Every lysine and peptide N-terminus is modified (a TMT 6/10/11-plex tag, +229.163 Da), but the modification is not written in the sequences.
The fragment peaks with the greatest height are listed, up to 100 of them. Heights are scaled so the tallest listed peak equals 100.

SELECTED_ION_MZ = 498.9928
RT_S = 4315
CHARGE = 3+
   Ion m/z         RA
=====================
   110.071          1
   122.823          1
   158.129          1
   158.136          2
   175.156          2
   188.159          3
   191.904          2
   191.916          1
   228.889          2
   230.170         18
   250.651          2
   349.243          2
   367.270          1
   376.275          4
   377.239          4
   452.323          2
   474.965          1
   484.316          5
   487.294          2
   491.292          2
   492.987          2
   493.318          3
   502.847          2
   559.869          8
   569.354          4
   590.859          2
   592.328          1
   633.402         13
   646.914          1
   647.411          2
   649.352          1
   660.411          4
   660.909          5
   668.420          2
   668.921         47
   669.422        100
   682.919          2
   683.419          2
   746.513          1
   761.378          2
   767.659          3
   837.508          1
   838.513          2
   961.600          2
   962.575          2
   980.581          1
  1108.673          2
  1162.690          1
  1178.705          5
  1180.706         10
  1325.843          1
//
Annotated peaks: 230.170 [tag ion]; 349.243 [a1]; 367.270 [y2 2+]; 376.275 [y1]; 377.239 [b1]; 452.323 [y4 2+]; 492.987 [parent-H2O 3+]; 493.318 [parent-NH3 3+]; 502.847 [y5 2+]; 559.869 [y6 2+]; 592.328 [b3]; 649.352 [b4]
Best hit: FNTGLKK, 90%
Modifications: only the fixed ones
Chemical formula: C61[13C]12H122N13[15N]3O16
Share of listed intensity explained: 17%
Observed mass: 1493.957 Da

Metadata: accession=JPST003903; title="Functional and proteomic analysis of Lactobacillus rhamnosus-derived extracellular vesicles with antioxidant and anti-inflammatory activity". In terms of species, the sample is from Lacticaseibacillus rhamnosus. Recorded for this sample: strain: BS-Pro-8 (KCTC 15876BP); material: bacterial vesicles (extracellular vesicles and cell-derived vesicles, pooled); method: TMT 6-plex, nano-LC C18, Orbitrap Exploris 480; tmt channels: extracellular vesicles and cell-derived vesicles. Proteolysis was carried out with trypsin. Acquired with HCD fragmentation.